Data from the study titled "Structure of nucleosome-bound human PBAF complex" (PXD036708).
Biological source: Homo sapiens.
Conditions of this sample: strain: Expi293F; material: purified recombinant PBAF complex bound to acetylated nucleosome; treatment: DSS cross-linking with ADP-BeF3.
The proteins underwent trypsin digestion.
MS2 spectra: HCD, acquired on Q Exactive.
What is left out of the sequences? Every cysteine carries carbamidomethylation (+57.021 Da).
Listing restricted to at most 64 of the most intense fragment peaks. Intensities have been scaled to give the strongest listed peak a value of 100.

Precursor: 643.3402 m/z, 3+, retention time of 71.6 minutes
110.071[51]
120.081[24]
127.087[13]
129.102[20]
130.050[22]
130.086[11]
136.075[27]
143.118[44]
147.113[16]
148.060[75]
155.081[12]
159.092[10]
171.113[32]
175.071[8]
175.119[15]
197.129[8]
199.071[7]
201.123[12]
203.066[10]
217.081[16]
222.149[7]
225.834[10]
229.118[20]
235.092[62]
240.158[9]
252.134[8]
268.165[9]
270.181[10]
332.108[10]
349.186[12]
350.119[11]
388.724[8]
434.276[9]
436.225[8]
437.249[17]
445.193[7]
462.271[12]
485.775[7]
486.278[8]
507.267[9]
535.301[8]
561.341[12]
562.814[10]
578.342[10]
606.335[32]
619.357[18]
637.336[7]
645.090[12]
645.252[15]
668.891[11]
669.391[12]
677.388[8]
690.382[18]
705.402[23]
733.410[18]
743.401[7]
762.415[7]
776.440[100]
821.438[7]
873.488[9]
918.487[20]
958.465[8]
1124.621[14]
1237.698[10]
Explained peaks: 148.06 is y1, 235.09 is y2, 350.12 is y3, 958.47 is y9, 171.11 is b2, 270.18 is b3, 606.34 is b6, 705.40 is b7, 776.44 is b8, 388.72 is b8++, 873.49 is b9, 437.25 is b9++, 485.78 is b10++, 1124.62 is b12, 562.81 is b12++, 1237.70 is b13, 619.36 is b13++, 668.89 is b14++, 733.41 is b15++, 130.05 is y1-H2O, 217.08 is y2-H2O, 332.11 is y3-H2O, 445.19 is y4-H2O, 143.12 is a2, 578.34 is a6, 637.34 is p-H2O+++, 127.09 is int. PG-CO, 155.08 is int. PG, 175.07 is int. DS-CO, 201.12 is int. VE-CO, 203.07 is int. DS, 229.12 is int. VE, 252.13 is int. PPG, 268.17 is int. VAP, 349.19 is int. PPPG, 462.27 is int. PPPGI, 561.34 is int. PPPGIV, 110.07 is imm. H, 486.28 is b10++ isotope, 669.39 is b14++ isotope
Peptide matches:
1. AVVAQHVAPPPGIVEIDSE, 99%
Mods: none
Formula: C86H138N22O28
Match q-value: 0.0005
Measured neutral mass: 1926.999 Da